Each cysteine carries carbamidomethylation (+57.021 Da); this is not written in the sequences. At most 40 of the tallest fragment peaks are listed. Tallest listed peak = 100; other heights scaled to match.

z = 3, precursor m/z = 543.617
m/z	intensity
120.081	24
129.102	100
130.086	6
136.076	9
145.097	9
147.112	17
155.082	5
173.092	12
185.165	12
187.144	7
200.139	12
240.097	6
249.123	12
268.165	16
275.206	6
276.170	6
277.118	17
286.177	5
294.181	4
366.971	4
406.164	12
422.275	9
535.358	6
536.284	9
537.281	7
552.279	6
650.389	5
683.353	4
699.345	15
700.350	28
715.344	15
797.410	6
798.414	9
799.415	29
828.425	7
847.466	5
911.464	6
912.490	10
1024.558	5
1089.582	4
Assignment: AKFEELNM[+15.9949]DLFKK
Conf.: firm
Monoisotopic mass: 1627.8280 Da
Explained intensity: 45%
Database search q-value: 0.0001
From protein: Endoplasmic reticulum chaperone BIP (ASPBRDRAFT_25437, A0A1L9V1X6)
Species: Aspergillus brasiliensis
Neutral mass: 1627.829 Da
Residues the ladder does not order: A1-K2, F3-E5, N7-M8
Identified fragments:
120.081	24	Imm-F
129.102	100	y(1)-H2O
130.086	6	y(1)-NH3
136.076	9	n/a
145.097	9	n/a
147.112	17	y(1)
155.082	5	n/a
173.092	12	n/a
185.165	12	n/a
187.144	7	n/a
200.139	12	b(2)
240.097	6	n/a
249.123	12	n/a
268.165	16	n/a
275.206	6	y(2)
276.170	6	n/a
277.118	17	n/a
286.177	5	n/a
294.181	4	n/a
366.971	4	n/a
406.164	12	n/a
422.275	9	y(3)
535.358	6	y(4)
536.284	9	n/a
537.281	7	n/a
552.279	6	n/a
650.389	5	y(5)
683.353	4	y(11)-CH4SO++
699.345	15	n/a
700.350	28	n/a
715.344	15	y(11)++
797.410	6	n/a
798.414	9	n/a
799.415	29	n/a
828.425	7	n/a
847.466	5	y(7)-CH4SO
911.464	6	y(7)
912.490	10	n/a
1024.558	5	y(8)
1089.582	4	n/a
Likely interfering peptide: ATIVYGNAFK (2+, m/z 542.29): 173.092 [b(2)]; 286.177 [b(3)]; 294.181 [y(2)]; 536.284 [y(5)]; 699.345 [y(6)]; 798.414 [y(7)]

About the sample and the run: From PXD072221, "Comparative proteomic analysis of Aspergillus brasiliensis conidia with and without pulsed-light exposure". Sample: Aspergillus brasiliensis CBS 101740. Conditions of this sample: strain: CBS 101740; material: conidia; treatment: pulsed light; dose: 1.24 J/cm2. The digesting enzyme was trypsin. Measured on Q Exactive HF.